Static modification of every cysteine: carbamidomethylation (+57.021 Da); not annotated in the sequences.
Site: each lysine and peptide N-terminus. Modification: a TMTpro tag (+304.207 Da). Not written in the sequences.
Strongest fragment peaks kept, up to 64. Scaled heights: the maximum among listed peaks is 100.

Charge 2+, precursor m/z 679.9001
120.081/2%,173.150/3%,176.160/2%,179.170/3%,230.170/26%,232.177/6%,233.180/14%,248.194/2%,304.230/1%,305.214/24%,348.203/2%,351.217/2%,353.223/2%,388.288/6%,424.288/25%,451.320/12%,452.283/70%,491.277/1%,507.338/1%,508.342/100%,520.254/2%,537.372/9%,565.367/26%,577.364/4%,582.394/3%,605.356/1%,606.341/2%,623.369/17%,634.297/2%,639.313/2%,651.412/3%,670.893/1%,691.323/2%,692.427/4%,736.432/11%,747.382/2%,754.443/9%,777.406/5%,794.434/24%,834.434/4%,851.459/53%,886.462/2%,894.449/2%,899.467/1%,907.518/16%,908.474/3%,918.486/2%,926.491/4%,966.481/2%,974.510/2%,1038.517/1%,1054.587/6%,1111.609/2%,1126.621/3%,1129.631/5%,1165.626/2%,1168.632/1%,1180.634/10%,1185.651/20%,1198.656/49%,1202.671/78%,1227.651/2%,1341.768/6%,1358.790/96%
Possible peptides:
  FINGN[+0.9840]GK 99%
Modified residues: deamidation on N5 | Calculated mass: 1357.7851 Da | Source protein: Glutathione S-transferase (GSTP1, A0A9F2WHP1) | Position in protein: 204-210 | Order not fixed by the main ion series: N3-G4
What each peak is: y2 (508.342); prec (1358.790); b1 (452.283); b5 (851.459); b2 (565.367); a1 (424.288); cleaved tag (305.214); y5 (794.434); y3 (623.369); y6 (907.518); y1 (451.320); b4 (736.432); a2 (537.372); y5-NH3 (777.406); b5-NH3 (834.434); b6 (908.474); a3 (651.412); Imm-F (120.081); y3-NH3 (606.341); y3-H2O (605.356); prec-H2O++ (670.893)

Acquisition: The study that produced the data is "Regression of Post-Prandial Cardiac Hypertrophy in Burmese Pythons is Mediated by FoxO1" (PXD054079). The sample material stems from Python bivittatus. Conditions of this sample: material: heart ventricle tissue; mixed: pooled feeding timepoints (TMT multiplex). Digest: trypsin. The experiment used Q Exactive HF-X as its mass spectrometer. Fragment peaks have been charge-reduced to 1+ wherever their charge could be determined.